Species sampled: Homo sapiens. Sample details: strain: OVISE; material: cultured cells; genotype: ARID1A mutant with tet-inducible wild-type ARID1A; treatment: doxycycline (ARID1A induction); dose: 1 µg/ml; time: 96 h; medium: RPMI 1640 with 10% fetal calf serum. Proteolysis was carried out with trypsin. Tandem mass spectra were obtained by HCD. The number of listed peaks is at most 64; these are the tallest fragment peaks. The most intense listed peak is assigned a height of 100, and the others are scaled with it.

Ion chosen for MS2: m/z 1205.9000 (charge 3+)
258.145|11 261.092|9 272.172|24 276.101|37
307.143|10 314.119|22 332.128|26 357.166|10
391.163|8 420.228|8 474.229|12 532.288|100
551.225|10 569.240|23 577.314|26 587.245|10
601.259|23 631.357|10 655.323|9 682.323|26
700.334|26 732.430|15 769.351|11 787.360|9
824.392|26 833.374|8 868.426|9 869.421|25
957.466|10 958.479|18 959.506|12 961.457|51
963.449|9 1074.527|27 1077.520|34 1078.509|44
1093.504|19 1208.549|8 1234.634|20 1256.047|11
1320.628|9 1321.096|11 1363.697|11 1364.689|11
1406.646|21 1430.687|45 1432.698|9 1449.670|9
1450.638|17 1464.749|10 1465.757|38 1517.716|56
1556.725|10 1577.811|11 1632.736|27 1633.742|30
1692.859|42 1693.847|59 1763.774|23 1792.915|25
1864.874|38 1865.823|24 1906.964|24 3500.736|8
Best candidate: EMAATTLSGLLQC[Carbamidomethyl]N[Deamidated]FLTMDSPMQIHFEQLC[Carbamidomethyl]K, low; alternatively EMAATTLSGLLQ[Deamidated]C[Carbamidomethyl]NFLTMDSPMQIHFEQLC[Carbamidomethyl]K, low
The doubt is over which residue is modified.
Source protein: Proteasome activator complex subunit 4 (PSME4, Q14997) | Organism: Homo sapiens | Observed mass: 3614.678 Da
Fragment assignments for the first candidate:
258.145|11(internal LSG) 261.092|9(b_2) 272.172|24(?) 276.101|37(?)
307.143|10(y_2) 314.119|22(b_3-18) 332.128|26(b_3) 357.166|10(?)
391.163|8(?) 420.228|8(y_3) 474.229|12(?) 532.288|100(?)
551.225|10(?) 569.240|23(?) 577.314|26(?) 587.245|10(b_6-18)
601.259|23(?) 631.357|10(?) 655.323|9(?) 682.323|26(?)
700.334|26(b_7-18) 732.430|15(?) 769.351|11(?) 787.360|9(b_8-18)
824.392|26(y_6) 833.374|8(?) 868.426|9(?) 869.421|25(?)
957.466|10(b_10-18) 958.479|18(?) 959.506|12(?) 961.457|51(y_7)
963.449|9(?) 1074.527|27(y_8) 1077.520|34(?) 1078.509|44(?)
1093.504|19(?) 1208.549|8(?) 1234.634|20(?) 1256.047|11(y_20-17(2+))
1320.628|9(?) 1321.096|11(y_21(2+)) 1363.697|11(?) 1364.689|11(?)
1406.646|21(?) 1430.687|45(y_11) 1432.698|9(?) 1449.670|9(y_24(2+))
1450.638|17(?) 1464.749|10(?) 1465.757|38(?) 1517.716|56(y_12)
1556.725|10(y_26(2+)) 1577.811|11(?) 1632.736|27(y_13) 1633.742|30(y_28-18(2+))
1692.859|42(?) 1693.847|59(?) 1763.774|23(y_14) 1792.915|25(?)
1864.874|38(y_15) 1865.823|24(?) 1906.964|24(?) 3500.736|8(?)